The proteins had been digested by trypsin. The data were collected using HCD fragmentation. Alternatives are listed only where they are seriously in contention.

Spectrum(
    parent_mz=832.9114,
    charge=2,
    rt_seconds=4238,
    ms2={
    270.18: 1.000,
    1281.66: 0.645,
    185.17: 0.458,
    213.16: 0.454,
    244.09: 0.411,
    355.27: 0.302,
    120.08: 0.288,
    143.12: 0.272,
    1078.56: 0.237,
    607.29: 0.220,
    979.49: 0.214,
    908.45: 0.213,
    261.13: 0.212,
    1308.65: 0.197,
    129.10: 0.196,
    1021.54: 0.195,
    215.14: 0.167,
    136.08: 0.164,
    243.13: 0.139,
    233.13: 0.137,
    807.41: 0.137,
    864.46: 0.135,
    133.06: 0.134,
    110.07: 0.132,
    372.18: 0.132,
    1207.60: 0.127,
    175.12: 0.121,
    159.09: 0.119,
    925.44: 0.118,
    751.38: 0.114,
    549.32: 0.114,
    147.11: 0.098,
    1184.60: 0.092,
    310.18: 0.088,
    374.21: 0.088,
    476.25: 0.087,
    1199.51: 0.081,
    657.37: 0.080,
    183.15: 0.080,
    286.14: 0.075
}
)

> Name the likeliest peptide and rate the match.
DQLTEVDLSDFVAGR (99%)

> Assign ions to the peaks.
[(120.08, "imm F"), (175.12, "y1"), (244.09, "b2"), (549.32, "y5"), (751.38, "y7"), (864.46, "y8"), (979.49, "y9"), (1078.56, "y10"), (1207.60, "y11"), (1308.65, "y12")]

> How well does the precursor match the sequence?
The calculated value is m/z 832.9099, and the resulting error is +1.8 ppm.

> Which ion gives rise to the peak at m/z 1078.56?
m/z 1078.56 is identified as y10, representing the last 10 residues (VDLSDFVAGR), charge 1+.